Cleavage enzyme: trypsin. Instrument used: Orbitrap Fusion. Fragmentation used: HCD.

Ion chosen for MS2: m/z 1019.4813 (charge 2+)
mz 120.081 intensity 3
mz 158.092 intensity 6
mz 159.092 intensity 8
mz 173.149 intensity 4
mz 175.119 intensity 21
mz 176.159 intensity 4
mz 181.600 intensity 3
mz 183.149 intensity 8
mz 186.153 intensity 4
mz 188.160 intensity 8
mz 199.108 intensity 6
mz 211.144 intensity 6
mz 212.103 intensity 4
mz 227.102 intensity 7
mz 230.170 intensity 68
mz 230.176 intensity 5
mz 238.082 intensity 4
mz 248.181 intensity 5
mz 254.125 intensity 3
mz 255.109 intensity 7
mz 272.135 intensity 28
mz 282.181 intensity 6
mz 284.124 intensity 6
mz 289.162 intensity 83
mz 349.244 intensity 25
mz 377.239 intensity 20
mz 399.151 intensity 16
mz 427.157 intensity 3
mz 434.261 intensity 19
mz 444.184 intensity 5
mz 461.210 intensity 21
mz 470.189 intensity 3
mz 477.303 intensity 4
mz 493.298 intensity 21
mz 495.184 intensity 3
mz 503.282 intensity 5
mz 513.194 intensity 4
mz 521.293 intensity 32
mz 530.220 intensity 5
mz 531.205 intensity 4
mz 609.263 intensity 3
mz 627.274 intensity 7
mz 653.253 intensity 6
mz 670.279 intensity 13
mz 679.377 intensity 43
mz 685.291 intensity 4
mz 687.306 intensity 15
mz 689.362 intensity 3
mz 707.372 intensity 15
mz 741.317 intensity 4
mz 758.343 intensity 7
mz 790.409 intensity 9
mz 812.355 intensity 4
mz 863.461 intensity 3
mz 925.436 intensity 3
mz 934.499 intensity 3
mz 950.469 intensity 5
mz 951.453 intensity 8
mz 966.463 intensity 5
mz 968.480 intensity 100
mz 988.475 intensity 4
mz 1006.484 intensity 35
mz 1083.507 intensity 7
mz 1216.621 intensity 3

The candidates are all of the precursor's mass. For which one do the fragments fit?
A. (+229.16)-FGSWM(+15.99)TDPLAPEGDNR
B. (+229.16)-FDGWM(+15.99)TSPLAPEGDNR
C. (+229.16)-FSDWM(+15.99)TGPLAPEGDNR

A, namely (+229.16)-FGSWM(+15.99)TDPLAPEGDNR. Matching b and y ions: 11 for A, 7 for B and 7 for C.

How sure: 99%
Peak labels: imm(F) = 120.081, y1-NH3 = 158.092, imm(W) = 159.092, y1 = 175.119, internal-PL-CO = 183.149, internal-PE-CO = 199.108, internal-PL = 211.144, internal-PE = 227.102, tag ion = 230.170, y2-NH3 = 272.135, internal-PLA = 282.181, internal-PEG = 284.124, y2 = 289.162, a1 = 349.244, b1 = 377.239, internal-PEGD = 399.151, b2 = 434.261, y4-NH3 = 444.184, y4 = 461.210, a3 = 493.298, b3-H2O = 503.282, internal-PEGDN = 513.194, b3 = 521.293, y6-NH3 = 670.279, a4 = 679.377, y6 = 687.306, b4-H2O = 689.362, b4 = 707.372, y7-NH3 = 741.317, y7 = 758.343, b5-CH4SO = 790.409, y9-H2O = 950.469, y9-NH3 = 951.453, y9 = 968.480, b7-CH4SO = 1006.484, y10 = 1083.507, b9-CH4SO = 1216.621